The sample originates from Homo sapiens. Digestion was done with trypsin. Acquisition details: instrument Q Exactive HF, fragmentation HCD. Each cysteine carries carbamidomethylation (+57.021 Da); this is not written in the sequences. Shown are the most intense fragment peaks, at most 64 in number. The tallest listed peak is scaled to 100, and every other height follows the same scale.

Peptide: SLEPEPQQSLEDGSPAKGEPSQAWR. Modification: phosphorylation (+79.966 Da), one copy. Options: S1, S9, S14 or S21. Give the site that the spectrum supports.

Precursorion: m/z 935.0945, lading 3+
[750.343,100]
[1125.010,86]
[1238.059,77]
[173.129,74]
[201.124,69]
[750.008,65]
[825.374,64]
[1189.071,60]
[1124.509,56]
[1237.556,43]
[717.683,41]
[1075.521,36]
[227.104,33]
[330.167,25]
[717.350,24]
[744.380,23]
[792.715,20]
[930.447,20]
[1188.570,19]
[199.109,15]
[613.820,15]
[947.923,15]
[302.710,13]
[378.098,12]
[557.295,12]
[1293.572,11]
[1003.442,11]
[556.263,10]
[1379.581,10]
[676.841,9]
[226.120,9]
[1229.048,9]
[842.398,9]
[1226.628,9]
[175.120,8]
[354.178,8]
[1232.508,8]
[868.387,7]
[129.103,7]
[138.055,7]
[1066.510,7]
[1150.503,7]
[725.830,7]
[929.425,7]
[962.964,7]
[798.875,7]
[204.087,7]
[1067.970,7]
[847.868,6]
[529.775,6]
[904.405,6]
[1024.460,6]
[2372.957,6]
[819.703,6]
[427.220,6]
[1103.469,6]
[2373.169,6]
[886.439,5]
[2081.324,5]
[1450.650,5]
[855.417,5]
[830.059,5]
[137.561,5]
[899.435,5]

The modification sits at S14, so the peptide is SLEPEPQQSLEDGS(+79.97)PAKGEPSQAWR. The evidence from y13++ at 725.830, y15++ at 847.868 and y16++ at 904.405 fits S14 and not S9. A modification at S14 accounts for y11++ at 613.820, y6 at 744.380 and y8 at 930.447, whereas one at S21 does not. Putting the modification on S14 matches b2 at 201.124, y20++ at 1124.509 and y22++ at 1237.556; putting it on S1 does not.

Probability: 0.99
Peak labels:
ion	m/z
y1	175.120
y6	744.380
y8	930.447
y9++	529.775
y11	1226.628
y11++	613.820
y13	1450.650
y13++	725.830
y15++	847.868
y16++	904.405
y17++	947.923
y20++	1124.509
y22++	1237.556
y22+++	825.374
y23+++	868.387
b2	201.124
b3	330.167
b4	427.220
b5	556.263
y7-H2O	855.417
y13-H3PO4++	676.841
y15-H3PO4++	798.875
y18-H3PO4++	962.964
y18-NH3++	1003.442
y20-H3PO4++	1075.521
y22-H3PO4++	1188.570
y22-NH3++	1229.048
y23-NH3++	1293.572
a2	173.129
precursor-NH3+++	929.425
int(EP-CO)	199.109
int(PQ)	226.120
int(EP)	227.104
int(PQQ)	354.178
y20++ isotope	1125.010
y22++ isotope	1238.059